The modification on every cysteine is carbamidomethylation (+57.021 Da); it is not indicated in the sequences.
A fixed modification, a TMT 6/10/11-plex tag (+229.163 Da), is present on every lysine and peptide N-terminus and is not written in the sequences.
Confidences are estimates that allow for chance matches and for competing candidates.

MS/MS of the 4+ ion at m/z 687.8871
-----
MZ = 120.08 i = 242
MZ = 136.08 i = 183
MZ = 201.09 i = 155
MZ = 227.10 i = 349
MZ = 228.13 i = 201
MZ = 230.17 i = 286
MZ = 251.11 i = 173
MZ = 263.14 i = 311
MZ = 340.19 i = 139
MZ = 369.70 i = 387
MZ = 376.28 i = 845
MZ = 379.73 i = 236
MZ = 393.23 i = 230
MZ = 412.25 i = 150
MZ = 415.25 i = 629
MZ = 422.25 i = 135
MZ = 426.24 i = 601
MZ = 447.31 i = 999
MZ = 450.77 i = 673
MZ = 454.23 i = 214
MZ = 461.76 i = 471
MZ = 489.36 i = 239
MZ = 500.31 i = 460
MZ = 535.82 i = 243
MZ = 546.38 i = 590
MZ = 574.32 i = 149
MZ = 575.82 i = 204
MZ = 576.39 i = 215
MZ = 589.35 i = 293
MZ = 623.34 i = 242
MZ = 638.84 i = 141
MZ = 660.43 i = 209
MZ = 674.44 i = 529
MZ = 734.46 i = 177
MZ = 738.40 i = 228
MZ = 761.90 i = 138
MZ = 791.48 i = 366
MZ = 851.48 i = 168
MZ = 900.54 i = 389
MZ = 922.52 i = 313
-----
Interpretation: HLEELALDSGLDPELNVQVAK
Estimated confidence: 0.90
PTMs: only the fixed ones
Precursor error: +3.0 ppm
Intensity explained: 53%
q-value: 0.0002
Species: Oceanidesulfovibrio marinus
Neutral mass: 2747.519 Da
Ions assigned:
447.31,y2
376.28,y1
426.24,b5^2
546.38,y3
674.44,y4
461.76,b6^2
369.70,b4^2
227.10,internal PE
922.52,b6
230.17,whole tag
738.40,b4
454.23,internal PELN
575.82,b8^2
228.13,internal LN
851.48,b5
638.84,b10-H2O^2
340.19,internal PEL
761.90,b12^2
Probably mixed in: SLTNLAAVAEAGGTSLK, 3+, precursor 687.74. Ions: y2 489.36, y3 576.39, y5 734.46, y6 791.48, b7 900.54

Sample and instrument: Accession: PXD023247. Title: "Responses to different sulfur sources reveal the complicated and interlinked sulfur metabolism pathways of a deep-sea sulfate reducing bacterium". The sample is from Oceanidesulfovibrio marinus. Experimental condition: run type: fraction series; strain: CS1; material: cells. Proteins were digested with trypsin. Note that the data were acquired on Q Exactive Plus with HCD fragmentation.